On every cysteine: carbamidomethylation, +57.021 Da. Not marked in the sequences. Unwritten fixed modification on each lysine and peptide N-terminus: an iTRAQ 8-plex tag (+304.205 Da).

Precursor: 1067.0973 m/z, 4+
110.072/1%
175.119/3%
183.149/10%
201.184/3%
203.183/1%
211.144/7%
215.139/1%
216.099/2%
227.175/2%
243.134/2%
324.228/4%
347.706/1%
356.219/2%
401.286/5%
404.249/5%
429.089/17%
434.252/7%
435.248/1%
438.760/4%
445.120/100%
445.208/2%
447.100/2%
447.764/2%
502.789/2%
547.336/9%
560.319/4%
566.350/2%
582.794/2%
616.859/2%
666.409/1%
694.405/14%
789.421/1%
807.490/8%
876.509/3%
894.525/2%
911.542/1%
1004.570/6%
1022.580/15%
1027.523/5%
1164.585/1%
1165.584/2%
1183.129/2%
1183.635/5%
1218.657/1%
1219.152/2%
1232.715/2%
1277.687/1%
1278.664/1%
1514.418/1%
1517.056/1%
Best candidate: EIFLSQPILLELEAPLKICGDIHGQYYDLLR (90%)
PTMs: only the fixed ones
Chemical formula: C183[13C]14H314N46[15N]2O54S
Intensity explained: 37%
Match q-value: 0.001
Annotation:
175.12,y1 +R
401.29,y3 +LL
1027.52,y8
1164.59,y9 +H
582.79,y9++
1277.69,y10 +I
1183.13,y17++
1218.66,y18++ +A
434.25,b1 +E
547.34,b2 +I
694.41,b3 +F
807.49,b4 +L
894.53,b5 +S
1022.58,b6 +Q
1232.72,b8 +PI
876.51,b5-H2O
1004.57,b6-H2O
666.41,a3
324.23,int PIL
356.22,int LLE
566.35,int PILLE
110.07,immonium H
435.25,b1 13C
1183.64,y17++ 13C
1219.15,y18++ 13C

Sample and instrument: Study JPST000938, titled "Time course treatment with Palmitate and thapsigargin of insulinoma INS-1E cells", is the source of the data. The sample originates from Rattus rattus. Sample conditions: material: INS-1E insulinoma cells; strain: INS-1E. Cleavage enzyme: trypsin. MS2 spectra: HCD, acquired on LTQ Orbitrap Velos.